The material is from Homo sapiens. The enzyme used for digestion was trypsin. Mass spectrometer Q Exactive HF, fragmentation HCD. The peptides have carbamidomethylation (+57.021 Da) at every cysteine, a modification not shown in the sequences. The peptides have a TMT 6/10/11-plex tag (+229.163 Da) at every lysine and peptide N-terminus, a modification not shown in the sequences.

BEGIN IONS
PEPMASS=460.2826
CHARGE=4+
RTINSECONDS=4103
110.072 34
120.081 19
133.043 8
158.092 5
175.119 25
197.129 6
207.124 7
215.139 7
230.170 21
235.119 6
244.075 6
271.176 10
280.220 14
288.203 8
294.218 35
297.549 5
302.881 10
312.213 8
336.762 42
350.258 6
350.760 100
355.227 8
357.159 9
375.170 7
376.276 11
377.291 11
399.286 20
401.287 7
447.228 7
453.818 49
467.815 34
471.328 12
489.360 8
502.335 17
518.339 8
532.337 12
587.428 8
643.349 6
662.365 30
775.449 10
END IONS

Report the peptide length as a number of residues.
Peptide length = 11 residues.

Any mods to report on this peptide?
No, there is none to report.

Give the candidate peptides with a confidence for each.
KLPHELCTLIR
Reliability: 0.99
Runners-up: none

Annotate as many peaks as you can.
b(2)++ = 350.76, b(1)++ = 294.22, b(4)++ = 467.82, H immonium = 110.07, y(5) = 662.37, y(1) = 175.12, intact tag = 230.17, b(3)++ = 399.29, y(4) = 502.34, b(5)++ = 532.34, y(6) = 775.45, y(2)-NH3 = 271.18, internal-LCT-H2O = 357.16, C(cam) immonium = 133.04, b(4)+++ = 312.21, y(2) = 288.20, b(1) = 587.43, b(5)+++ = 355.23, y(3) = 401.29, internal-TL = 215.14, internal-PH-CO = 207.12, internal-LCT = 375.17, internal-TL-H2O = 197.13, internal-PH = 235.12, y(1)-NH3 = 158.09

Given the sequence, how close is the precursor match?
From the calculated m/z, 460.2826, an error of 0.0 ppm follows.

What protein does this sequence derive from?
Mitochondrial-processing peptidase subunit alpha (PMPCA, Q10713), residues 460 to 470.

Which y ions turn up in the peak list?
y1, y2, y3, y4, y5 and y6.